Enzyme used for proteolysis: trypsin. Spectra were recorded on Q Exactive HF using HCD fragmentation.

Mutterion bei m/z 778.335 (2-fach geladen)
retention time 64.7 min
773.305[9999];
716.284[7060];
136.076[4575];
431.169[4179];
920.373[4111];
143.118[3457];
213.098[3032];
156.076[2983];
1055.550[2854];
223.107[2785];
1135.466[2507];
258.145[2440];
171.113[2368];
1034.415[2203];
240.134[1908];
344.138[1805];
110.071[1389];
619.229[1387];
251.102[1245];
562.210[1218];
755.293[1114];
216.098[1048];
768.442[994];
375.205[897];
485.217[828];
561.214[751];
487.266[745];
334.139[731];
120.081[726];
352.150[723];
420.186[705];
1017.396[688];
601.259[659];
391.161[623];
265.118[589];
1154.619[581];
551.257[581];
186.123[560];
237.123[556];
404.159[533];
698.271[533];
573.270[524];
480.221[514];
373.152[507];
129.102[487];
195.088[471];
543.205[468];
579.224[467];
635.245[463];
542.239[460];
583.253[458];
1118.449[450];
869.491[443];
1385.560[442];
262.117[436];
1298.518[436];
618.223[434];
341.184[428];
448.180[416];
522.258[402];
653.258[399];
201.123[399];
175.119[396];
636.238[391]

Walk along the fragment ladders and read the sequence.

Given a precursor m/z of 778.335 and a charge of 2+, the neutral mass equals 1554.655 Da.

y series read C-terminus first; origin at water plus a proton (19.018):
y1 156.076: +137.058 = H
y2 213.098: +57.022 = G
y3 344.138: +131.040 = M
y4 431.169: +87.031 = S
y5 562.210: +131.041 = M
y6 619.229: +57.019 = G
y7 716.284: +97.055 = P
y8 773.305: +57.021 = G
y9 920.373: +147.068 = F
y10 1034.415: +114.042 = N
y11 1135.466: +101.051 = T
y12 1298.518: +163.052 = Y
y13 1385.560: +87.042 = S
Gap between the last y ion and the whole peptide (MH+): 170.10 = a gap that fits A + V, or G + L/I (order open)

Take a proton (1.007) as the start and read the b series from the N-terminus:
b2 171.113: +170.106 = a gap that fits A + V, or G + L/I (order open)
b3 258.145: +87.032 = S
b5 522.258: +264.113 = a gap that fits T + Y (order open)

Sequence with mass gaps: [170.106]SYTNFGPGMSMGH.

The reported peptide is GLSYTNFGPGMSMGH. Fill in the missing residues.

Gap 170.106 -> GL (170.106)
Peptide mass: 1554.660 Da (calculated).

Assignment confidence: 0.99
Annotated peaks: {"110.071": "Imm-H", "120.081": "Imm-F", "136.076": "Imm-Y", "143.118": "a2", "156.076": "y1", "171.113": "b2", "195.088": "y2-H2O", "201.123": "internal-LS", "213.098": "y2", "216.098": "internal-TN", "223.107": "internal-SY-CO", "237.123": "internal-YT-CO", "240.134": "b3-H2O", "251.102": "internal-SY", "258.145": "b3", "262.117": "internal-NF", "265.118": "internal-YT", "334.139": "internal-SYT-H2O", "344.138": "y3", "352.150": "internal-SYT", "373.152": "internal-PGMS", "420.186": "internal-TNFG", "431.169": "y4", "522.258": "b5", "561.214": "internal-PGMSMG", "562.210": "y5", "619.229": "y6", "698.271": "y7-H2O", "716.284": "y7", "755.293": "y8-H2O", "773.305": "y8", "920.373": "y9", "1017.396": "y10-NH3", "1034.415": "y10", "1135.466": "y11", "1298.518": "y12", "1385.560": "y13"}